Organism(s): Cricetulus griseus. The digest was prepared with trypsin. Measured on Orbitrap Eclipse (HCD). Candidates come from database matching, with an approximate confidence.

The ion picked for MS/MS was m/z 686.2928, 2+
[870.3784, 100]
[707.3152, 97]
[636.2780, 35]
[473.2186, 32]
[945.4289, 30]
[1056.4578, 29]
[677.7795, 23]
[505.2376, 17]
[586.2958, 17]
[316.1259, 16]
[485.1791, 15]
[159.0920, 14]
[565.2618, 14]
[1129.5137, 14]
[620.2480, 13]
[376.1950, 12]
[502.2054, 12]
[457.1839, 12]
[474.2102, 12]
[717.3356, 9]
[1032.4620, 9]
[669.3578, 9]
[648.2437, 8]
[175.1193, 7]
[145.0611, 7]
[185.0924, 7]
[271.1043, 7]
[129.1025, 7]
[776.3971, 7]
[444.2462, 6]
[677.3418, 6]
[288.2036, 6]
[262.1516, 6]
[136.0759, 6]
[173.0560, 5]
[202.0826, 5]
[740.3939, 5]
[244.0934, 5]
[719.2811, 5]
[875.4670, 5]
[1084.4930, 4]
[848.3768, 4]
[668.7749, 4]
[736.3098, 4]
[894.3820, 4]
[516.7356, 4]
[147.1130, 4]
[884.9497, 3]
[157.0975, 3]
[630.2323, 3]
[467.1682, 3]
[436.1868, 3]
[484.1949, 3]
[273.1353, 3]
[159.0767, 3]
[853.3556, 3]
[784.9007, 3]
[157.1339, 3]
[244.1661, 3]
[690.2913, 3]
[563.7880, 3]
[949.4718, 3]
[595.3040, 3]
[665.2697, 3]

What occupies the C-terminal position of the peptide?
R = arginine.

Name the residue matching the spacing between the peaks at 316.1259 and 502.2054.
The spacing comes out at 186.0795. That corresponds to tryptophan (W), residue mass 186.0793.

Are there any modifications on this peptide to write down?
No.

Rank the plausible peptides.
SGGNWYAMENSR
Certainty: almost certain, 99%

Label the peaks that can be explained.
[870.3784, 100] [y7]
[707.3152, 97] [y6]
[636.2780, 35] [y5]
[473.2186, 32] [?]
[945.4289, 30] [?]
[1056.4578, 29] [y8]
[677.7795, 23] [precursor-NH3++]
[505.2376, 17] [y4]
[586.2958, 17] [?]
[316.1259, 16] [b4]
[485.1791, 15] [b5-NH3]
[159.0920, 14] [imm(W)]
[565.2618, 14] [?]
[1129.5137, 14] [?]
[620.2480, 13] [?]
[376.1950, 12] [y3]
[502.2054, 12] [b5]
[457.1839, 12] [?]
[474.2102, 12] [a5]
[717.3356, 9] [?]
[1032.4620, 9] [?]
[669.3578, 9] [?]
[648.2437, 8] [b6-NH3]
[175.1193, 7] [y1]
[145.0611, 7] [b2]
[185.0924, 7] [?]
[271.1043, 7] [?]
[129.1025, 7] [?]
[776.3971, 7] [?]
[444.2462, 6] [?]
[677.3418, 6] [?]
[288.2036, 6] [?]
[262.1516, 6] [y2]
[136.0759, 6] [imm(Y)]
[173.0560, 5] [?]
[202.0826, 5] [b3]
[740.3939, 5] [?]
[244.0934, 5] [?]
[719.2811, 5] [b7-NH3]
[875.4670, 5] [?]
[1084.4930, 4] [?]
[848.3768, 4] [?]
[668.7749, 4] [?]
[736.3098, 4] [b7]
[894.3820, 4] [?]
[516.7356, 4] [?]
[147.1130, 4] [?]
[884.9497, 3] [?]
[157.0975, 3] [?]
[630.2323, 3] [?]
[467.1682, 3] [?]
[436.1868, 3] [?]
[484.1949, 3] [b5-H2O]
[273.1353, 3] [?]
[159.0767, 3] [?]
[853.3556, 3] [y7-NH3]
[784.9007, 3] [?]
[157.1339, 3] [?]
[244.1661, 3] [?]
[690.2913, 3] [y6-NH3]
[563.7880, 3] [?]
[949.4718, 3] [?]
[595.3040, 3] [?]
[665.2697, 3] [b6]
Looks chimeric with: DGAPSPMMPNEAR [z=2] - 173.0560 = b2; 244.0934 = b3; 586.2958 = y5; 717.3356 = y6; 848.3768 = y7; 945.4289 = y8; 1032.4620 = y9; 1129.5137 = y10